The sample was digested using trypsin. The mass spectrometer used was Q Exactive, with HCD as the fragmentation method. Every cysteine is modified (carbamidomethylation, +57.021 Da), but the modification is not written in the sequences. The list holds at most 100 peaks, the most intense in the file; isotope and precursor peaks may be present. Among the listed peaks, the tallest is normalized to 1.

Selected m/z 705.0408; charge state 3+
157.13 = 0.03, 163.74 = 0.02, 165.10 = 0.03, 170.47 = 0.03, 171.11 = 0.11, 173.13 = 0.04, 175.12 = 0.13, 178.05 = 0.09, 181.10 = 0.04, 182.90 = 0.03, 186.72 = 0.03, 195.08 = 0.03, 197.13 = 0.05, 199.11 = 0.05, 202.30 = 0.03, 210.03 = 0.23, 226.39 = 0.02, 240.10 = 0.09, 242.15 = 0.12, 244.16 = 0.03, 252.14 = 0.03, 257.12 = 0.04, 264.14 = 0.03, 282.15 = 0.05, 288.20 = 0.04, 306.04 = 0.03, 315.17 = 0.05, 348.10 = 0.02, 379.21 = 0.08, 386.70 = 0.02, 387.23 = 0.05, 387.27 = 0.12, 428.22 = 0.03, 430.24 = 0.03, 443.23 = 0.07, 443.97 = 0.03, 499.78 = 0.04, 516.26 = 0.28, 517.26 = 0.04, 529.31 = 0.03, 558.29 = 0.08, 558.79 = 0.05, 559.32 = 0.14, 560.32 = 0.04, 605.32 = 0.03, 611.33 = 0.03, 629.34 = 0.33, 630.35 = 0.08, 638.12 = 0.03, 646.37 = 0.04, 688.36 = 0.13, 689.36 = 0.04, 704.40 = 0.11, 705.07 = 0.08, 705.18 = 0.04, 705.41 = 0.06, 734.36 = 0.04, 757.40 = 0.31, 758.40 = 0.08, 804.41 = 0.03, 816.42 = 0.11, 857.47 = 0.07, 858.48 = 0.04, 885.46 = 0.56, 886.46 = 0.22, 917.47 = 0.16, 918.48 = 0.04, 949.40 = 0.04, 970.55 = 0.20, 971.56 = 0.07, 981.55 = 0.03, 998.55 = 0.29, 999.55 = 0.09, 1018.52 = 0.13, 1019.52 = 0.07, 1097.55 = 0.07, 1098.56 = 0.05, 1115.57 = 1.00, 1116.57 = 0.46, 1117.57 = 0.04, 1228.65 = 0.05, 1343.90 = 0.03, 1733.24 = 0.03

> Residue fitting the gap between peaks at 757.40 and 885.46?
The residue mass of glutamine (Q) is 128.06, which matches the gap of 128.06.

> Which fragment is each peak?
175.12 y1; 288.20 y2; 387.27 y3; 559.32 y5; 688.36 y6; 816.42 y7; 917.47 y8; 1018.52 y9; 1115.57 y10; 558.29 y10^2; 1228.65 y11; 516.26 b4; 629.34 b5; 315.17 b5^2; 757.40 b6; 379.21 b6^2; 885.46 b7; 443.23 b7^2; 998.55 b8; 499.78 b8^2; 1097.55 y10-18; 611.33 b5-18; 857.47 a7; 970.55 a8; 171.11 PT-28 internal; 181.10 PT-18 internal; 199.11 PT internal; 242.15 LQ internal; 257.12 QQ internal; 428.22 PTTQ internal; 517.26 b4 isotope; 558.79 y10^2 isotope; 560.32 y5 isotope; 630.35 b5 isotope; 689.36 y6 isotope; 758.40 b6 isotope; 858.48 a7 isotope; 886.46 b7 isotope; 918.48 y8 isotope; 971.56 a8 isotope; 999.55 b8 isotope; 1019.52 y9 isotope; 1098.56 y10-18 isotope; 1116.57 y10 isotope; 1117.57 y10 2nd isotope

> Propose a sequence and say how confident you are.
* RVMELQQLPTTQEGDVLR (very high)

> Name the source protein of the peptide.
Uncharacterized protein (LtaPh_2316300, A0A640KGG8, Leishmania tarentolae), residues 423 to 440.

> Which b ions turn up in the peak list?
b4, b5, b6, b7 and b8.

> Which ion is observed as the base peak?
m/z 1115.57 represents y10, namely the last 10 residues (PTTQEGDVLR), charge 1+.

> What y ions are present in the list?
y1, y2, y3, y5, y6, y7, y8, y9, y10 and y11.